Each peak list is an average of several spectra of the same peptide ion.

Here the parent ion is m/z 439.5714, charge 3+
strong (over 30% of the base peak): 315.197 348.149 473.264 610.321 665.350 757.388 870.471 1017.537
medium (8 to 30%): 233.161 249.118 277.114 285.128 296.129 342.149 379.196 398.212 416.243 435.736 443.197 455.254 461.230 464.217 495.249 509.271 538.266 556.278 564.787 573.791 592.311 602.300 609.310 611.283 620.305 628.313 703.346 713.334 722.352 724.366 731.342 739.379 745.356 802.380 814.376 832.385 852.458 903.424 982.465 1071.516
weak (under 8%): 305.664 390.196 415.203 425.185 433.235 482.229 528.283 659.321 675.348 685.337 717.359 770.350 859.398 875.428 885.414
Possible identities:
* VAEFLFHGTPAK 0.99
Molecular formula: C63H93N15O16; Calculated monoisotopic mass: 1315.6925 Da; Residues the ladder does not order: P10-K12
Annotated peaks: int EF-CO at 249.118; int EF at 277.114; int FH at 285.128; int HGT at 296.129; y6++ at 305.664; y3 at 315.197; int FHG at 342.149; int AEF at 348.149; y7++ at 379.196; int EFL at 390.196; int LFH at 398.212; y4 at 416.243; y8++ at 435.736; int FHGT at 443.197; y5-H2O at 455.254; int AEFL at 461.230; y5 at 473.264; y9++ at 509.271; y10-H2O++ at 564.787; y10++ at 573.791; y6-H2O at 592.311; y11++ at 609.310; y6 at 610.321; y7-H2O at 739.379; y7 at 757.388; y8-H2O at 852.458; y8 at 870.471; y9 at 1017.537

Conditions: Species sampled: Zea mays. Frag. method: CID.